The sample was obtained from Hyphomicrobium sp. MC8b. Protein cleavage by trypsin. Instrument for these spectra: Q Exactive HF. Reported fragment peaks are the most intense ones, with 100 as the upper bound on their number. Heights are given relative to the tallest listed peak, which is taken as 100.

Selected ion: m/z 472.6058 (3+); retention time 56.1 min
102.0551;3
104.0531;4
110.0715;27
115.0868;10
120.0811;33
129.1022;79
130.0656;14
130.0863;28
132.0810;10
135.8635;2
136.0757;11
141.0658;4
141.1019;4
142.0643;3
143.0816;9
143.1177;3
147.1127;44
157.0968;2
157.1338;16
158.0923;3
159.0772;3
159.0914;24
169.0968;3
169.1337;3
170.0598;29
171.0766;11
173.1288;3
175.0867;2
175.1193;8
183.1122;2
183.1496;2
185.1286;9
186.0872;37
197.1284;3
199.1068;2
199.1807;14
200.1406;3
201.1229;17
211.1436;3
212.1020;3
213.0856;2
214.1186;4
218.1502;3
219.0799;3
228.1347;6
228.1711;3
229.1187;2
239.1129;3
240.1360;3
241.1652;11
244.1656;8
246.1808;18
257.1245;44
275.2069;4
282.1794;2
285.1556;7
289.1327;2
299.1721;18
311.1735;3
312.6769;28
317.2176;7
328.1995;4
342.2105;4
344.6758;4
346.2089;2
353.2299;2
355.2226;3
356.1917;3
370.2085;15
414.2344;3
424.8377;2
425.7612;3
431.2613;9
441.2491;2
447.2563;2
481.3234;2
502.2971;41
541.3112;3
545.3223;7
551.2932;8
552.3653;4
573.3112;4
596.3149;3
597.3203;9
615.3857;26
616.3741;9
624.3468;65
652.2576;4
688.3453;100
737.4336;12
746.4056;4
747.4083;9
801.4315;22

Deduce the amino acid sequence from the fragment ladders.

The precursor ion at m/z 472.6058 carries charge 3+, so its neutral mass is 1414.796 Da.

y series | from C-terminus | start H2O + H+ (19.018):
y1 147.1127: +128.0949 = K
y2 246.1808: +99.0681 = V
y3 317.2176: +71.0368 = A
y4 431.2613: +114.0437 = N
y5 502.2971: +71.0358 = A
y6 615.3857: +113.0886 = L/I
The last y ion falls 800.42 short of MH+, which corresponds to residues not identified by this step

We read the b series from the N-terminus, starting from a proton (1.007):
b 573.3112: +572.3039 = residues not identified by this step
b 688.3453: +115.0341 = D
b 801.4315: +113.0862 = L/I

From these steps alone: {572.3039}DLLANAVK. Leu and Ile weigh the same, so both are written L.

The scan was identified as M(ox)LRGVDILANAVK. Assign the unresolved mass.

572.3039: M(ox)LRGV, 572.310 by calculation
Calculated mass 1414.797 Da; observed 1414.796 Da.

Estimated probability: 0.99
Ion assignments:
| m/z | ion |
|---|---|
| 104.05 | immonium M |
| 129.10 | y1-H2O |
| 130.09 | y1-NH3 |
| 147.11 | y1 |
| 197.13 | b2-CH4SO |
| 228.17 | y2-H2O |
| 246.18 | y2 |
| 257.12 | internal-ANA |
| 285.16 | internal-NAV |
| 299.17 | internal-LAN |
| 317.22 | y3 |
| 344.68 | b6++ |
| 353.23 | b3-CH4SO |
| 356.19 | internal-ANAV |
| 370.21 | internal-LANA |
| 414.23 | y4-NH3 |
| 431.26 | y4 |
| 502.30 | y5 |
| 545.32 | a5 |
| 573.31 | b5 |
| 615.39 | y6 |
| 624.35 | b6-CH4SO |
| 688.35 | b6 |
| 737.43 | b7-CH4SO |
| 801.43 | b7 |
Likely also present: AAALNIIPTTTGAAK, charge 3, m/z 471.61; its peaks: b2 143.08, b3 214.12, y2 218.15, y4 346.21, y5 447.26, y8 746.41